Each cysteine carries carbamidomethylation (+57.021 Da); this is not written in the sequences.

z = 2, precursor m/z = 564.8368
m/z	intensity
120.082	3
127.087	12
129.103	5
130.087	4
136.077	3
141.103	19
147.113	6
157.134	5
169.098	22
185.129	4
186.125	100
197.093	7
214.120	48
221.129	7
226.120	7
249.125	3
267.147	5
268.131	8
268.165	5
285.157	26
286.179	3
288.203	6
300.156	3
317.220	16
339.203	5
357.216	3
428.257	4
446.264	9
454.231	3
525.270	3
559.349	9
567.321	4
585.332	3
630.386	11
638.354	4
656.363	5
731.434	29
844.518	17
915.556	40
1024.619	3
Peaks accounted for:
m/z 147.113: y1 +K
m/z 317.220: y3 +GL
m/z 446.264: y4 +E
m/z 559.349: y5 +L
m/z 630.386: y6 +A
m/z 731.434: y7 +T
m/z 844.518: y8 +I
m/z 915.556: y9 +A
m/z 214.120: b2 +NV
m/z 285.157: b3 +A
m/z 129.103: y1-18
m/z 130.087: y1-17
m/z 428.257: y4-18
m/z 357.216: y7-18^2
m/z 197.093: b2-17
m/z 267.147: b3-18
m/z 268.131: b3-17
m/z 186.125: a2
m/z 157.134: int. AI-28
m/z 185.129: int. AI
m/z 268.165: int. AIT-18
m/z 286.179: int. AIT
m/z 300.156: int. LEG
Putative peptide: NVAITALEGLK, 0.99
Elemental formula: C50H89N13O16; Theoretical neutral mass: 1127.6550 Da; Mass error: +3.6 ppm; Protein match: Creatine kinase S-type, mitochondrial (CKMT2, P17540); Taxon: Homo sapiens; Observed mass: 1127.659 Da; Stretches of unproven order: N1-V2, G9-L10

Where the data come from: The analysed material came from Homo sapiens. Fragmentation type: HCD.